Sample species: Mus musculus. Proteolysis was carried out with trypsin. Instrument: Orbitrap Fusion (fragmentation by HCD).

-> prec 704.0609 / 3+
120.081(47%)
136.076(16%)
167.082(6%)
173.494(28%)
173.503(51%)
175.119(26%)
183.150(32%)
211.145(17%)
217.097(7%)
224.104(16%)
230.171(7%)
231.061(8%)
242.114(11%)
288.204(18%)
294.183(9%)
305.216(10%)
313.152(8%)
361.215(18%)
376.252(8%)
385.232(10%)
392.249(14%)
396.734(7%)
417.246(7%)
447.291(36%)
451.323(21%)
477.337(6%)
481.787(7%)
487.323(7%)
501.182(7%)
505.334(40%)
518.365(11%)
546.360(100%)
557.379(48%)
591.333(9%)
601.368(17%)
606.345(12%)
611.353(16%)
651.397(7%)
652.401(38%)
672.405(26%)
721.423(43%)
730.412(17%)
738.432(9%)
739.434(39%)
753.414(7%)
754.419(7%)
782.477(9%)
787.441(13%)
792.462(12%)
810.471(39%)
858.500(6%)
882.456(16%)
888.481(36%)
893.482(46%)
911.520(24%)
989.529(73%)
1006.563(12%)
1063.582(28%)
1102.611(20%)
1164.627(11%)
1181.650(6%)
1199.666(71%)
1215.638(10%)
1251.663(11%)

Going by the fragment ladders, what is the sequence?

The precursor at m/z 704.0609, charge 3+, has a neutral mass of 2109.161 Da.

y fragments, read from the C-terminus, starting with one water and one proton (19.018):
y1 175.119: +156.101 = R
y2 288.204: +113.085 = L/I
y? 557.379: +269.175 = perhaps L/I + R (order unknown)
y? 672.405: +115.026 = D
y? 888.481: +216.076 = perhaps D + T, or E + S (order unknown)
y? 989.529: +101.048 = T
y? 1102.611: +113.082 = L/I
y? 1199.666: +97.055 = P
Gap from the last y ion to MH+: 910.50 = an unassigned stretch

The b ladder begins at 1.007 (a proton) and is read from the N-terminus:
b1 392.249: +391.242 = S with the terminal +304.21
b2 505.334: +113.085 = L/I
b3 652.401: +147.067 = F
b4 739.434: +87.033 = S
b5 810.471: +71.037 = A
b6 911.520: +101.049 = T

Partial sequence: (+304.21)-SLFSATPLT[216.076 Da]D[269.175 Da]LR. Each L may be isoleucine.

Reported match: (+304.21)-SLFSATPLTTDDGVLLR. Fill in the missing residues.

TD accounts for the 216.076 gap (calc. 216.075).
GVL accounts for the 269.175 gap (calc. 269.174).
Whole peptide: calculated 2109.164 Da, measured 2109.161.

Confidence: 99%
Fragment assignments: 989.529 is y(9) | 1199.666 is y(11) | 557.379 is y(5) | 120.081 is Imm-F | 721.423 is b(4)-18 | 505.334 is b(2) | 739.434 is b(4) | 810.471 is b(5) | 652.401 is b(3) | 888.481 is y(8) | 183.150 is int. PL-28 | 672.405 is y(6) | 175.119 is y(1) | 911.520 is b(6) | 1102.611 is y(10) | 288.204 is y(2) | 211.145 is int. PL | 392.249 is b(1) | 792.462 is b(5)-18 | 305.216 is whole tag | 782.477 is a(5) | 591.333 is y(11)-18^2+ | 231.061 is int. DD | 487.323 is b(2)-18 | 477.337 is a(2) | 1181.650 is y(11)-18
Apparently also in the isolation window: (+304.21)-AAVPSGASTGIYEALELR (3+, m/z 703.72): 417.246 is y(3) | 447.291 is b(2) | 546.360 is b(3) | 601.368 is y(5) | 730.412 is y(6) | 858.500 is b(7) | 1006.563 is y(8) | 1063.582 is y(9) | 1164.627 is y(10) | 1251.663 is y(11)